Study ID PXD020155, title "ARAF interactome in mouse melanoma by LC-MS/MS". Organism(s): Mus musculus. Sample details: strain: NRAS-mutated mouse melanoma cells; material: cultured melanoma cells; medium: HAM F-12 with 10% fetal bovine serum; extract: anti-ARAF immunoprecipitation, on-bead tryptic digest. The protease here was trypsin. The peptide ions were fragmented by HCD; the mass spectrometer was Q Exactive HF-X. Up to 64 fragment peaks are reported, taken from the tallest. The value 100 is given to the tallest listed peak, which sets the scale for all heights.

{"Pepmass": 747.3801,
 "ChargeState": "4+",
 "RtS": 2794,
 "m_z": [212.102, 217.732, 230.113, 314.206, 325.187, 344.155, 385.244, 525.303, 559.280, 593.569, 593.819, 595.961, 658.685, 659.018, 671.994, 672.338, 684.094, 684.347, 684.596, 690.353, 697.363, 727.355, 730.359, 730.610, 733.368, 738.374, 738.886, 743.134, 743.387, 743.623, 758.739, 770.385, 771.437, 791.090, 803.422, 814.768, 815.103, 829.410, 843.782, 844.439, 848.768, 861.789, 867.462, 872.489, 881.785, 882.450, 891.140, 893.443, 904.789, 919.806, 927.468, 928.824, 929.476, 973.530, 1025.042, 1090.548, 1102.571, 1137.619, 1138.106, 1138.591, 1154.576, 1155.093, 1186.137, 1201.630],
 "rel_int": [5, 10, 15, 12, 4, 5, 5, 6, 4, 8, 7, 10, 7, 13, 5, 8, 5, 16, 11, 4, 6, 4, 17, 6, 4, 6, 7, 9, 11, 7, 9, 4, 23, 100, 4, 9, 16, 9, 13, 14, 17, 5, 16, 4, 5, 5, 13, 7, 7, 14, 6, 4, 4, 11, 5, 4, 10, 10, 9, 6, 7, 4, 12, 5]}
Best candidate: TQNVHVEIEQRWHQVETTPLREEK (90%)
Molecular formula: C129H204N40O42
Monoisotopic mass: 2985.5057 Da
Error: -4.8 ppm
Matched intensity: 28%
Cleavages seen: 10 of 23
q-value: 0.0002
Residues the ladder does not order: T1-Q2, H5-V6, E7-H13, P19-K24
Peaks accounted for: b2-H2O = 212.102, b2 = 230.113, y8^3 = 325.187, b3 = 344.155, b14^3 = 595.961, b16^3 = 671.994, precursor-NH3^4 = 743.134, precursor-NH3^4 M+1 = 743.387, y6 = 771.437, b13^2 = 829.410, y20^3 = 848.768, y7 = 872.489, y21^3 = 881.785, b14^2 = 893.443, y22^3 = 919.806, y8 = 973.530, y9 = 1102.571, y18^2 = 1154.576, y10 = 1201.630